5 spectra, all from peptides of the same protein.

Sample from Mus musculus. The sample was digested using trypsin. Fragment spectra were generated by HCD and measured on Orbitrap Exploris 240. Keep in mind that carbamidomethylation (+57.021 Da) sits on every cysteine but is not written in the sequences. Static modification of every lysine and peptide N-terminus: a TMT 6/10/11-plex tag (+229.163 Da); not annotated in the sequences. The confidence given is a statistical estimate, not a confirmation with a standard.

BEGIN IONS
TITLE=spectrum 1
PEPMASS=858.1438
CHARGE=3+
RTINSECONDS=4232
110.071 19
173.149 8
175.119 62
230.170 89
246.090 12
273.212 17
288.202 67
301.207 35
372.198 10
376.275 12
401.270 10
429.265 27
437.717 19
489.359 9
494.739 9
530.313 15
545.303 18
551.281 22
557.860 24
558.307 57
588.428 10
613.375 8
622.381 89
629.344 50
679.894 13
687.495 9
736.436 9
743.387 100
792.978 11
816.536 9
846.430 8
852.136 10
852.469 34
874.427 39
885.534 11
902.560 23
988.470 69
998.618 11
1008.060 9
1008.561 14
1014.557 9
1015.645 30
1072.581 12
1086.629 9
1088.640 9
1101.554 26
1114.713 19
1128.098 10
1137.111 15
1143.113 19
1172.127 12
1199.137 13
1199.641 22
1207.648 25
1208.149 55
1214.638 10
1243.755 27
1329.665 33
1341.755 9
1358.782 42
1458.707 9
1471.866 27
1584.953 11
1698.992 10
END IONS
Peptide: AQEANMNLLDEVLKQEIR
Estimated confidence: 99%
Peaks accounted for:
175.119: y1
288.202: y2
545.303: y4
902.560: y5
1015.645: y6
1114.713: y7
557.860: y7++
1243.755: y8
622.381: y8++
1358.782: y9
679.894: y9++
1471.866: y10
736.436: y10++
1584.953: y11
792.978: y11++
1698.992: y12
1008.060: y15++
1072.581: y16++
301.207: b1
429.265: b2
558.307: b3
629.344: b4
743.387: b5
874.427: b6
988.470: b7
1101.554: b8
1214.638: b9
1329.665: b10
1458.707: b11
1014.557: b14++
1143.113: b16++
885.534: y5-NH3
998.618: y6-NH3
613.375: y8-H2O++
1341.755: y9-NH3
1128.098: y17-NH3++
273.212: a1
401.270: a2
530.313: a3
846.430: a6
852.136: precursor-H2O+++
852.469: precursor-NH3+++
246.090: internal NM
230.170: cleaved tag
1008.561: y15++ iso1

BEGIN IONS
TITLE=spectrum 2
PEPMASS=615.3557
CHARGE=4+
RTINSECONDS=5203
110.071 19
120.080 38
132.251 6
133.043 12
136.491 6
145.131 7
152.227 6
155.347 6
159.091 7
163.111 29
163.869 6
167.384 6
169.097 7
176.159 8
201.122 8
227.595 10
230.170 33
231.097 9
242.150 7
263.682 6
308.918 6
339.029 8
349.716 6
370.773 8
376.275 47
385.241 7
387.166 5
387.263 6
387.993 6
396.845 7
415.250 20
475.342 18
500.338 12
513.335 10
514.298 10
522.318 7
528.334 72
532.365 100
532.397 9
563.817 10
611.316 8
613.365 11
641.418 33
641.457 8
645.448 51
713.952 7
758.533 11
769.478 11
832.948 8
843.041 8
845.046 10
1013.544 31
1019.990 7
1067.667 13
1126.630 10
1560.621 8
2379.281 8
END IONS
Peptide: AGGILQEDITEACLILGVK
Estimated confidence: 99%
Peaks accounted for:
376.275: y1
475.342: y2
532.365: y3
645.448: y4
758.533: y5
415.250: b3
528.334: b4
641.418: b5
769.478: b6
1013.544: b8
1126.630: b9
500.338: a4
231.097: internal TE
242.150: internal LQ
133.043: Imm-C(cam)
230.170: cleaved tag

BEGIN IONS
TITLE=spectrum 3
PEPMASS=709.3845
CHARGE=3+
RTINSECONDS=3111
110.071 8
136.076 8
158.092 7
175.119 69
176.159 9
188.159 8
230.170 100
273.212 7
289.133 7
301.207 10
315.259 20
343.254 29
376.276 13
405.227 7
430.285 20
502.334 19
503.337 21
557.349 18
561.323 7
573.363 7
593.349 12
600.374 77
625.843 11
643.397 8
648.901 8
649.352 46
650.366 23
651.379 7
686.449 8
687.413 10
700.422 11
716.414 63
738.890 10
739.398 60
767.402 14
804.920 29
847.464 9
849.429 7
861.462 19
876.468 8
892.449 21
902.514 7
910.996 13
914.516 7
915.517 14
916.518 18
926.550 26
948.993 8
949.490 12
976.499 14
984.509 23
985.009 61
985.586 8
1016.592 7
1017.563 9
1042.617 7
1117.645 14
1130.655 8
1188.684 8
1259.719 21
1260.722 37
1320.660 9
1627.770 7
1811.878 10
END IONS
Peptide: LSYGPEEKDMIVMR
Estimated confidence: 99%
Peaks accounted for:
175.119: y1
405.227: y3
649.352: y5
561.323: y7++
625.843: y8++
738.890: y10++
767.402: y11++
892.449: y13++
343.254: b1
430.285: b2
593.349: b3
650.366: b4
876.468: b6
739.398: b9++
804.920: b10++
861.462: b11++
910.996: b12++
158.092: y1-NH3
289.133: y2-NH3
315.259: a1
136.076: Imm-Y
230.170: cleaved tag

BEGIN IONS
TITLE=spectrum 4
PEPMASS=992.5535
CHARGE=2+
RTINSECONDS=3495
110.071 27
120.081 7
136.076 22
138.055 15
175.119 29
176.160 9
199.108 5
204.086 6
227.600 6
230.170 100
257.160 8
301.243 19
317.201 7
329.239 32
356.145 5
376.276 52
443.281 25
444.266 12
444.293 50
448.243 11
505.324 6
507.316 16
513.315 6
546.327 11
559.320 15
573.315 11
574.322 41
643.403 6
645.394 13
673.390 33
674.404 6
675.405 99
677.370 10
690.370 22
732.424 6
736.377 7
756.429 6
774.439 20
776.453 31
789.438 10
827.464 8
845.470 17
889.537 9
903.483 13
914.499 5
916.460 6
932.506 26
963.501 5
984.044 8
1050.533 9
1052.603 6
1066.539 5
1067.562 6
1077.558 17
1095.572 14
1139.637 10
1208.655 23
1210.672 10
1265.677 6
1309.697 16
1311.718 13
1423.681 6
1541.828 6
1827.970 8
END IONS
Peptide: VNMVTASYITPAMK
Estimated confidence: 99%
Peaks accounted for:
376.276: y1
507.316: y2
675.405: y4
776.453: y5
889.537: y6
1052.603: y7
1139.637: y8
1210.672: y9
1311.718: y10
1541.828: y12
329.239: b1
443.281: b2
574.322: b3
673.390: b4
774.439: b5
845.470: b6
932.506: b7
1095.572: b8
1208.655: b9
1309.697: b10
756.429: b5-H2O
827.464: b6-H2O
914.499: b7-H2O
1077.558: b8-H2O
301.243: a1
546.327: a3
645.394: a4
984.044: precursor-NH3++
199.108: internal TP
136.076: Imm-Y
230.170: cleaved tag

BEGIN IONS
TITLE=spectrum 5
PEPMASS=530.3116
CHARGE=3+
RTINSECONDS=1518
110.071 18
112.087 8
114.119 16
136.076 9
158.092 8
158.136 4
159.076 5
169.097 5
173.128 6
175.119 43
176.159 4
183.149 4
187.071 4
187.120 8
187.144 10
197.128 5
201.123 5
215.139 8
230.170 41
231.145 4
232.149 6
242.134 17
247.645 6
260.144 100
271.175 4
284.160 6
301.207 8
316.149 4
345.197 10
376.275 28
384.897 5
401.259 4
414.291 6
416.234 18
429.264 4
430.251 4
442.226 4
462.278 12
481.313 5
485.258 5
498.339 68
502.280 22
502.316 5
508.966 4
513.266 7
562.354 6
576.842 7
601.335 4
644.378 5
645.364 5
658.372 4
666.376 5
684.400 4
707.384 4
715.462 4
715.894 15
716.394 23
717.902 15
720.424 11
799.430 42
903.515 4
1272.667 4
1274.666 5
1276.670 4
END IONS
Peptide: AIHDKEYVR
Estimated confidence: 99%
Peaks accounted for:
175.119: y1
462.278: y5++
301.207: b1
414.291: b2
666.376: b4
576.842: b6++
658.372: b7++
158.092: y1-NH3
110.071: Imm-H
112.087: Imm-R-NH3
136.076: Imm-Y
230.170: cleaved tag

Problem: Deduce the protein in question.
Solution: Alpha-aminoadipic semialdehyde synthase, mitochondrial (Aass, Q99K67).

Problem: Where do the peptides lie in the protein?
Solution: AIHDKEYVR (66-74), AGGILQEDITEACLILGVK (75-93), AQEANMNLLDEVLKQEIR (115-132), VNMVTASYITPAMK (571-584), LSYGPEEKDMIVMR (826-839).

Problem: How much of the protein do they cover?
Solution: Sequence coverage: 74/926 residues, 8%.